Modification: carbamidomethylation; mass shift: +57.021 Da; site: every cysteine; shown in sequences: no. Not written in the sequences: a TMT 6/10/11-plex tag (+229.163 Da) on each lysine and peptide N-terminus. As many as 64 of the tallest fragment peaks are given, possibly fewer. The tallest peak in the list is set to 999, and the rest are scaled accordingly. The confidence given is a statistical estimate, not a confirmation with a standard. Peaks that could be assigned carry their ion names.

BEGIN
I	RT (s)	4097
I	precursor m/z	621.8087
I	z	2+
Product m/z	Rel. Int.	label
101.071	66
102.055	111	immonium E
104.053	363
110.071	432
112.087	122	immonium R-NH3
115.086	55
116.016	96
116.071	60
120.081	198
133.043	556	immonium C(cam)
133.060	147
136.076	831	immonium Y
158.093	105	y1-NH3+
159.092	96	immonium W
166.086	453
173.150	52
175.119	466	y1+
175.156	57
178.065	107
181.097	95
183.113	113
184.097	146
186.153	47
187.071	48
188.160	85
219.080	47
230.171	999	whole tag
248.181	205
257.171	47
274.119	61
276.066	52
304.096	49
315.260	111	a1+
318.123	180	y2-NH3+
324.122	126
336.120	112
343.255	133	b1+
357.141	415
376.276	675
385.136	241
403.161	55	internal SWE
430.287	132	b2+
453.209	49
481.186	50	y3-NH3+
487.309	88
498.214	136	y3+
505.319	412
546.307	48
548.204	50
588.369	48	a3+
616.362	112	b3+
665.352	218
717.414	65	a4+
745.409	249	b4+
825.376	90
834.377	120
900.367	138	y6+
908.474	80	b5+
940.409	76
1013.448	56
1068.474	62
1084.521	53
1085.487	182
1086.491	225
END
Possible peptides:
  LSWEYCR	high
Mods: only the fixed ones
Elemental formula: C53[13C]4H84N13[15N]O15S
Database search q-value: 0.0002
Precursor neutral mass: 1241.603 Da
Residues the ladder does not order: none

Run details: Sampled organism(s): Canis lupus. Recorded for this sample: material: serum. For digestion, trypsin was used. MS used: Q Exactive.